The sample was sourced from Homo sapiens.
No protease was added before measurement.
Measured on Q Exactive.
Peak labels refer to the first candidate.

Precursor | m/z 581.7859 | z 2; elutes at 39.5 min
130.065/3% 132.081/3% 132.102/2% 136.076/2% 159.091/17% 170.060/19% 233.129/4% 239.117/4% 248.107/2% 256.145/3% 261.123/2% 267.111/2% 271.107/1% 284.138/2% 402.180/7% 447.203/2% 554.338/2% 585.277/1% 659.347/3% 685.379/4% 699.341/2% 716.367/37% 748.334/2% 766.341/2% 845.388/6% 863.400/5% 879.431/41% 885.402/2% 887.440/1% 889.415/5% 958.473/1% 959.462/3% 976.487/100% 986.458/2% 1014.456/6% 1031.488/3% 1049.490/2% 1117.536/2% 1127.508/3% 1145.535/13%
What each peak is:
y1: 132.102
y5: 659.347
y6: 716.367
y7: 879.431
y8: 976.487
b2: 284.138
b3: 447.203
y6-NH3: 699.341
y8-H2O: 958.473
y8-NH3: 959.462
b7-NH3: 885.402
a2: 256.145
int. PY-CO: 233.129
int. PY: 261.123
imm Y: 136.076
imm W: 159.091
Best candidate: WPYGNRQEI
Estimated probability: 0.99
Modifications: none
Matched intensity: 69%
Cleavages seen: 5 of 8
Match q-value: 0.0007
Protein: mRNA export factor GLE1 (GLE1, Q53GS7)
Observed mass: 1161.557 Da
Residues the ladder does not order: N5-E8